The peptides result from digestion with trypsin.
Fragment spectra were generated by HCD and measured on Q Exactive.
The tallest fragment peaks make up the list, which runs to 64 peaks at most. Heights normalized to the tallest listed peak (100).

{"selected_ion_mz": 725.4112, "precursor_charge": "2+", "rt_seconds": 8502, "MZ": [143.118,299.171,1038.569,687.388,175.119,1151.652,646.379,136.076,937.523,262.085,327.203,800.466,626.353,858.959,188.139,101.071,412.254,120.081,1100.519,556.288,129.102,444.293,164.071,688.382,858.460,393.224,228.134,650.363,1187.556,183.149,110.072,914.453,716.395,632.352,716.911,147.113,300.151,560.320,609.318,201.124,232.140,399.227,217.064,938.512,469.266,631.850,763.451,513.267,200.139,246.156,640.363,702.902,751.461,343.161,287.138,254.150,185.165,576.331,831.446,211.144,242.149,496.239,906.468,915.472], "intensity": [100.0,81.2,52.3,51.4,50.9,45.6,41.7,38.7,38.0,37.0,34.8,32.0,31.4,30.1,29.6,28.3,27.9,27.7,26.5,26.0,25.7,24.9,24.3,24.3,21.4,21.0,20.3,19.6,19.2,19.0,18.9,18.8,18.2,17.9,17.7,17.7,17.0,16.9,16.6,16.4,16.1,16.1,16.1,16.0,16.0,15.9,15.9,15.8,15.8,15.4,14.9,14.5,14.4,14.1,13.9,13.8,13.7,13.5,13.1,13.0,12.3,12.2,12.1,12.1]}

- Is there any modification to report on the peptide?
  Yes, record carbamidomethylation on the N-terminus.

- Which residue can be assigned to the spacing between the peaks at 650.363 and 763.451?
  The gap comes to 113.088. The residue that fits is leucine or isoleucine (L/I), residue mass 113.084.

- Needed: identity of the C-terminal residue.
  Arginine [R].

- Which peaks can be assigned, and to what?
  175.119  y1
232.140  y2
444.293  y4
800.466  y8
937.523  y9
469.266  y9++
1038.569  y10
1151.652  y11
576.331  y11++
640.363  y12++
299.171  b2
412.254  b3
650.363  b5
763.451  b6
631.850  y12-NH3++
632.352  b5-H2O
143.118  a1
242.149  int QL
343.161  int GADV
399.227  int ADVI
101.071  imm. Q
110.072  imm. H

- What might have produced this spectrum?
    (cam)-IQLTHLGADVIGR | 90%